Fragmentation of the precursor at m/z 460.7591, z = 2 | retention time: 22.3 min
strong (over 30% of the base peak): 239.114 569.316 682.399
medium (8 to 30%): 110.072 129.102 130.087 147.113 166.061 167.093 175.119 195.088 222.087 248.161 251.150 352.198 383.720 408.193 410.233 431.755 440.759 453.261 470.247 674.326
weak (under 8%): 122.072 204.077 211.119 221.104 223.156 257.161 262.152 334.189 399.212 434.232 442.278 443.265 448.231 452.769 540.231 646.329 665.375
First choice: THLVAHSR
How sure: 99%
Also possible: none close
Modifications: none | Precursor error: +5.3 ppm | Explained intensity: 63% | Bonds covered: 7 of 7 | From protein: DNA-binding protein REPIN1 (REPIN1, Q9BWE0) | Protein positions: 416-423 | Species: Homo sapiens | Observed mass: 919.504 Da | Residues whose order the peaks leave open: none
Peak labels:
y6 682.399
b2 239.114
y5 569.316
b3 352.198
y1 175.119
y4 470.247
H immonium 110.072
y7 2+ 410.233
int. HL 251.150
a2 211.119
y3 399.212
b2-H2O 221.104
y6-NH3 665.375
int. HL-CO 223.156
y2 262.152
b3-H2O 334.189

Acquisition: Sample: Homo sapiens. Conditions of this sample: material: cell line; strain: SNU119. Digestion enzyme: trypsin. Peptides were fragmented with HCD.